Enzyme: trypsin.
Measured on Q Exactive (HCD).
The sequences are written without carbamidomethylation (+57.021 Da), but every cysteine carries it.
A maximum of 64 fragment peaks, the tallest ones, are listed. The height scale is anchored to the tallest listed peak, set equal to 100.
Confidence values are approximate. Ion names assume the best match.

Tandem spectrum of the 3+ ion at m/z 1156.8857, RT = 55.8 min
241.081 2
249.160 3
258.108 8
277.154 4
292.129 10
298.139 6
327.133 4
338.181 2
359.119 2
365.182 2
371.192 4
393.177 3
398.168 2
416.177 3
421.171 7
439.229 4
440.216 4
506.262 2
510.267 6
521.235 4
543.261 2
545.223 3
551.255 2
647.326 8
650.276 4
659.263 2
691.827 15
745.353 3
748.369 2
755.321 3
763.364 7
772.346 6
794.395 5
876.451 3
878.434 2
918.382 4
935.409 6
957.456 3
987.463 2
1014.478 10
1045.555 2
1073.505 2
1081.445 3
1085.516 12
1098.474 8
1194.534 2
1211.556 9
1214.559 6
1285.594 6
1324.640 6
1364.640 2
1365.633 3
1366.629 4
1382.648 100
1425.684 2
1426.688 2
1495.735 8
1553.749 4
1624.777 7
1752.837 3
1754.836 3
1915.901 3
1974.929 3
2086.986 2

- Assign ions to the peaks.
  - y2 +YR, 338.181
- y3 +T, 439.229
- y4 +A, 510.267
- y5 +H, 647.326
- y6 +F, 794.395
- y7 +Y, 957.456
- y8 +G, 1014.478
- y9 +A, 1085.516
- y9++, 543.261
- y10 +E, 1214.559
- y11 +A, 1285.594
- y12 +P, 1382.648
- y12++, 691.827
- y13 +I, 1495.735
- y13++, 748.369
- y14 +E, 1624.777
- y15 +Q, 1752.837
- y16 +Y, 1915.901
- b4, 416.177
- b5 +E, 545.223
- b6 +N, 659.263
- b7 +L, 772.346
- b8 +Y, 935.409
- b9 +Y, 1098.474
- b10 +I, 1211.556
- b11 +I, 1324.640
- b12 +T, 1425.684
- b14 +GA, 1553.749
- b17++ +YQE, 987.463
- b18 +I, 2086.986
- y12-H2O, 1364.640
- y12-NH3, 1365.633
- b4-H2O, 398.168
- b7-NH3, 755.321
- b8-NH3, 918.382
- b9-NH3, 1081.445
- b10-NH3, 1194.534
- LY-CO internal, 249.160
- QE internal, 258.108
- LY internal, 277.154
- YQ internal, 292.129
- PAE internal, 298.139
- YY internal, 327.133
- DEN internal, 359.119
- QEI internal, 371.192
- TGAY internal, 393.177
- YQE internal, 421.171
- LYY internal, 440.216
- y12-NH3 isotope, 1366.629
- b12 isotope, 1426.688

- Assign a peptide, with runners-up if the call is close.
  GDKDENLYYIITGAYQEIPAEAGYFHATYR [0.99]

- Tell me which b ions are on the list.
  b4, b5, b6, b7, b8, b9, b10, b11, b12, b14, b17 and b18.

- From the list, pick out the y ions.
  y2, y3, y4, y5, y6, y7, y8, y9, y10, y11, y12, y13, y14, y15 and y16.

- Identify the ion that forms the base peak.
  What appears at m/z 1382.648 is y12, namely the last 12 residues (PAEAGYFHATYR), charge 1+.

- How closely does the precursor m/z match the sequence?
  By calculation the m/z is 1156.8843, which means an error of +1.2 ppm.